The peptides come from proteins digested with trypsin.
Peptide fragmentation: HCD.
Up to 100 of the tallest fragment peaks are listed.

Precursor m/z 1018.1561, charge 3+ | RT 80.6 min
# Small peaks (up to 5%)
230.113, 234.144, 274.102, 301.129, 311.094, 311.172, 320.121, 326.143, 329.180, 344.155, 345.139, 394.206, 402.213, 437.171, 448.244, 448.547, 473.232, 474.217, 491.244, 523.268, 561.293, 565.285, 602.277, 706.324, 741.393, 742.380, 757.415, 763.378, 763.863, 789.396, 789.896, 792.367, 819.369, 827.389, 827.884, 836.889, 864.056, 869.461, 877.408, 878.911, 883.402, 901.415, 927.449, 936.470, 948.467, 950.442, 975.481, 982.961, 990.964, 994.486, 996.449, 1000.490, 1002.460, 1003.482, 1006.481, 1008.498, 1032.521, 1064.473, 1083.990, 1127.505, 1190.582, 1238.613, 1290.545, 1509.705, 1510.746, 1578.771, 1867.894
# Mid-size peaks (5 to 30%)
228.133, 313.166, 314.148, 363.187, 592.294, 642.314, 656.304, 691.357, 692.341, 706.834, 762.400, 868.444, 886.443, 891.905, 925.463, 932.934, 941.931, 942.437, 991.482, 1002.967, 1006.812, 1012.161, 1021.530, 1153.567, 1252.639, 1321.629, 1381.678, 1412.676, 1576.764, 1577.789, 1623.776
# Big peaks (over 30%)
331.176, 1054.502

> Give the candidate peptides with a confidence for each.
EPGKFDLVYHNENGAEVVEYAVTQESK (0.99)

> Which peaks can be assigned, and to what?
y2 +SK 234.144; y3 +E 363.187; y4 +Q 491.244; y5 +T 592.294; y6 +V 691.357; y7 +A 762.400; y8 +Y 925.463; y9 +E 1054.502; y10 +V 1153.567; y11 +V 1252.639; y12 +E 1381.678; y15 +NGA 1623.776; y18^2 +HNE 1002.460; y19^2 +Y 1083.990; b7^2 394.206; b17^2 950.442; y4-18 473.232; y4-17 474.217; b6-18 656.304; b8-18 868.444; b11-17^2 642.314; b12-18^2 706.324; b12-17^2 706.834; b14-17^2 792.367; b15-18^2 827.389; b15-17^2 827.884; b16-18^2 891.905; b17-17^2 941.931; b18-18^2 990.964; parent-18^3 1012.161; int TQ 230.113; int YH 301.129; int VTQ-18 311.172; int VTQ 329.180; int QES 345.139; b17-17^2 13C 942.437; y18^2 13C 1002.967

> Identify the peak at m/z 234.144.
m/z 234.144 is labelled y2, which refers to the last 2 residues (SK), charge 1+.

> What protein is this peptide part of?
Coilin (COIL, P38432), residues 523 to 549.

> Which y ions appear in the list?
y2, y3, y4, y5, y6, y7, y8, y9, y10, y11, y12, y15, y18 and y19.